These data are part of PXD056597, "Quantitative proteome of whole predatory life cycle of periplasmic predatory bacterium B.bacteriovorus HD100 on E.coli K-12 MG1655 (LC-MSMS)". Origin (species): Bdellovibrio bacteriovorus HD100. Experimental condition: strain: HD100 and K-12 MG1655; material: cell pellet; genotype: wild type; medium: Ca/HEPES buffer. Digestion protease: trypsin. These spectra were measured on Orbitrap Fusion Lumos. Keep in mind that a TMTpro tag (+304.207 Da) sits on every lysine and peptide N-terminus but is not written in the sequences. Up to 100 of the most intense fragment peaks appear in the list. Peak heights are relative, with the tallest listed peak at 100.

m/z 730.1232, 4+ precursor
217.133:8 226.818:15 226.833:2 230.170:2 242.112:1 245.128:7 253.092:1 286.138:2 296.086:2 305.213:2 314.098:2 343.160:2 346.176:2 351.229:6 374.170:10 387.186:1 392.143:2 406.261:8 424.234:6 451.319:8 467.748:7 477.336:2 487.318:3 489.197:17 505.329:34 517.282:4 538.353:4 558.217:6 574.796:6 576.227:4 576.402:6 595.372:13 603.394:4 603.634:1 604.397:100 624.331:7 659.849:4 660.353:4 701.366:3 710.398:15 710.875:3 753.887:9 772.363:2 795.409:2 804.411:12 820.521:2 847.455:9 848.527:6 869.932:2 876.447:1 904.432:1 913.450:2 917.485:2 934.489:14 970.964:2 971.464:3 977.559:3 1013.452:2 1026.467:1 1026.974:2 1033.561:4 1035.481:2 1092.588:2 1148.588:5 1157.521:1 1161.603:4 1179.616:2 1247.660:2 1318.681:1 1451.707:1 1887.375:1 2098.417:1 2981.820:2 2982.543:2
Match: TVVPFEDSMTSTAVDVSHDGSK
Match confidence: confident, 99%
Modified residues: only the fixed ones
Chemical formula: C113[13C]14H203N27[15N]4O44S
Error: -1.2 ppm
Explained intensity: 84%
Bonds covered: 19 of 21
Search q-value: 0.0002
Species: Bdellovibrio bacteriovorus
Neutral mass: 2916.464 Da
Residues whose order the peaks leave open: P4-F5, S11-T12
Assignments: [(451.319, "y1"), (538.353, "y2"), (595.372, "y3"), (710.398, "y4"), (847.455, "y5"), (424.234, "y5++"), (934.489, "y6"), (467.748, "y6++"), (1033.561, "y7"), (517.282, "y7++"), (1148.588, "y8"), (574.796, "y8++"), (1247.660, "y9"), (624.331, "y9++"), (1318.681, "y10"), (659.849, "y10++"), (753.887, "y12++"), (804.411, "y13++"), (869.932, "y14++"), (913.450, "y15++"), (970.964, "y16++"), (1035.481, "y17++"), (406.261, "b1"), (505.329, "b2"), (604.397, "b3"), (977.559, "b6"), (1092.588, "b7"), (1179.616, "b8"), (701.366, "y11-H2O++"), (795.409, "y13-H2O++"), (1026.974, "y17-NH3++"), (487.318, "b2-H2O"), (1161.603, "b8-H2O"), (477.336, "a2"), (576.402, "a3"), (217.133, "internal PF-CO"), (245.128, "internal PF"), (253.092, "internal HD"), (286.138, "internal AVD"), (374.170, "internal PFE"), (387.186, "internal TAVD"), (392.143, "internal FED"), (489.197, "internal PFED"), (576.227, "internal PFEDS"), (305.213, "cleaved tag"), (660.353, "y10++ 13C"), (971.464, "y16++ 13C")]